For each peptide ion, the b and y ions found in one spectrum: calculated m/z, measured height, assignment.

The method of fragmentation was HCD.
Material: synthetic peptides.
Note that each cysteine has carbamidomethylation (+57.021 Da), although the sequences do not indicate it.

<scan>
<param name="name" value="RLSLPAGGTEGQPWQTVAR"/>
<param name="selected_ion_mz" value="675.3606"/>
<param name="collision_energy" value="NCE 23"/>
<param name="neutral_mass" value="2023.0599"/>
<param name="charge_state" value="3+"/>
<mz_array>175.119 246.156 284.184 345.224 376.724 427.248 429.235 446.272 470.309 491.769 493.264 520.280 521.775 574.331 584.309 586.296 632.836 636.820 638.398 695.420 752.441 760.410 777.887 789.905 840.429 853.489 857.463 982.532 985.521 1039.553 1042.543 1167.612 1171.585</mz_array>
<intensity_array>5 6 1 3 3 8 68 8 18 9 2 11 2 7 24 2 3 2 11 6 9 7 4 4 3 15 100 11 5 6 14 28 3</intensity_array>
<assignment>"y1" "y2" "b5++" "y3" "b8++" "b9++" "y7++" "y4" "b4" "b10++" "y8++" "b11++" "y9++" "y5" "b12++" "y10++" "b13++" "y11++" "b6" "b7" "b8" "y6" "y15++" "b15++" "b16++" "b9" "y7" "b10" "y8" "b11" "y9" "b12" "y10"</assignment>
</scan>

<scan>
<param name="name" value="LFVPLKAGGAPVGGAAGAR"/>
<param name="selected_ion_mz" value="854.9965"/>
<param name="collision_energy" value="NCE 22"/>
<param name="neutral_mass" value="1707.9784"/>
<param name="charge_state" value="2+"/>
<mz_array>175.119 261.160 360.228 457.281 570.318 675.386 698.460 724.920 755.416 769.497 883.474 940.496 954.577 1011.533 1139.628 1252.712 1349.765</mz_array>
<intensity_array>3 13 5 3 6 100 2 14 12 11 6 18 3 25 6 3 17</intensity_array>
<assignment>"y1" "b2" "b3" "b4" "y14++" "y16++" "b6" "y17++" "y9" "b7" "y11" "y12" "b10" "y13" "y14" "y15" "y16"</assignment>
</scan>

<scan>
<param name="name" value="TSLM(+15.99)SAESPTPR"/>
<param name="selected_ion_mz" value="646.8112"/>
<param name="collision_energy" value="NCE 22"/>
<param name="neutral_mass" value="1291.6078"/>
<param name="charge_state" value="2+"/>
<mz_array>175.119 189.087 272.172 302.171 373.219 449.206 470.272 496.229 536.238 552.771 557.304 596.287 607.276 686.347 736.318 757.384 823.350 844.416 920.403 991.451 1021.451 1104.535 1118.503 1191.567</mz_array>
<intensity_array>2 9 21 12 4 36 40 25 9 100 60 13 16 53 21 27 12 70 1 40 8 6 1 1</intensity_array>
<assignment>"y1" "b2" "y2" "b3" "y3" "b4" "y4" "y9++" "b5" "y10++" "y5" "y11++" "b6" "y6" "b7" "y7" "b8" "y8" "b9" "y9" "b10" "y10" "b11" "y11"</assignment>
</scan>

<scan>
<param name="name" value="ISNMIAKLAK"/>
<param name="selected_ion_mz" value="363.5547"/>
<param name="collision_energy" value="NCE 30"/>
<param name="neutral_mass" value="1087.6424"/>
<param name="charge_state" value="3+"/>
<mz_array>147.113 201.123 218.150 315.166 322.229 331.234 387.749 436.257 444.770 446.207 459.329 488.286 530.366 643.450 758.423 774.491</mz_array>
<intensity_array>38 9 24 5 2 39 11 2 9 7 19 20 100 80 7 43</intensity_array>
<assignment>"y1" "b2" "y2" "b3" "y6++" "y3" "y7++" "b8++" "y8++" "b4" "y4" "y9++" "y5" "y6" "b7" "y7"</assignment>
</scan>

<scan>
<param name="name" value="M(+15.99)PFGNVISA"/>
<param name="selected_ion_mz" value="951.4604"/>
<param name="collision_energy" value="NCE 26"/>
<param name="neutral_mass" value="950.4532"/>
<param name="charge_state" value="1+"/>
<mz_array>177.087 245.095 290.171 392.164 449.185 560.304 563.228 662.297 707.372 775.381 804.425 862.413</mz_array>
<intensity_array>1 13 3 27 10 4 30 100 6 54 10 11</intensity_array>
<assignment>"y2" "b2" "y3" "b3" "b4" "y6" "b5" "b6" "y7" "b7" "y8" "b8"</assignment>
</scan>

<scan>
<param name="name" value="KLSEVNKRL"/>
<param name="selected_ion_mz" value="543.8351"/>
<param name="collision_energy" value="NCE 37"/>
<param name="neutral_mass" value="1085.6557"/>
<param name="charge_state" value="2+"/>
<mz_array>132.102 242.186 288.203 416.298 423.246 479.788 530.341 629.409 758.452 845.484 958.568</mz_array>
<intensity_array>6 10 3 3 7 3 9 20 11 100 49</intensity_array>
<assignment>"y1" "b2" "y2" "y3" "y7++" "y8++" "y4" "y5" "y6" "y7" "y8"</assignment>
</scan>

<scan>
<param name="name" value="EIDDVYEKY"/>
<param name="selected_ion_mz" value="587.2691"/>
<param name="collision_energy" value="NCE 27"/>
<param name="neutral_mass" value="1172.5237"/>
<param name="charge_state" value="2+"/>
<mz_array>182.081 243.134 310.176 351.179 358.161 439.219 466.206 473.188 572.256 602.282 701.350 735.320 816.377 931.404</mz_array>
<intensity_array>31 23 100 1 2 39 1 8 4 89 21 1 14 36</intensity_array>
<assignment>"y1" "b2" "y2" "y5++" "b3" "y3" "y7++" "b4" "b5" "y4" "y5" "b6" "y6" "y7"</assignment>
</scan>

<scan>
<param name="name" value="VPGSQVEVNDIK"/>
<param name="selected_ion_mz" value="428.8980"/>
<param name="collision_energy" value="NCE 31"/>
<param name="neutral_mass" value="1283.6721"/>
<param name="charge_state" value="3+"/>
<mz_array>147.113 197.128 254.150 260.197 375.224 469.241 489.267 568.309 588.335 593.309 697.352 717.378 816.446</mz_array>
<intensity_array>36 14 7 72 18 92 52 15 100 4 7 75 13</intensity_array>
<assignment>"y1" "b2" "b3" "y2" "y3" "b5" "y4" "b6" "y5" "y11++" "b7" "y6" "y7"</assignment>
</scan>

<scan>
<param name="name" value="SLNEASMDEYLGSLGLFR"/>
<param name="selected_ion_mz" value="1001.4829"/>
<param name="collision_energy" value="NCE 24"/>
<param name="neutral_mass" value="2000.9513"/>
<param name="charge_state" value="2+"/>
<mz_array>175.119 201.123 315.166 322.187 435.271 444.209 492.293 515.246 602.278 605.377 692.409 749.430 848.345 862.515 901.425 1025.578 1154.620 1253.535 1269.647 1400.688 1487.720 1558.757 1680.779 1687.800</mz_array>
<intensity_array>42 14 15 33 8 25 51 22 8 27 22 100 15 40 16 51 37 14 51 45 77 36 14 9</intensity_array>
<assignment>"y1" "b2" "b3" "y2" "y3" "b4" "y4" "b5" "b6" "y5" "y6" "y7" "b8" "y8" "y16++" "y9" "y10" "b11" "y11" "y12" "y13" "y14" "b16" "y15"</assignment>
</scan>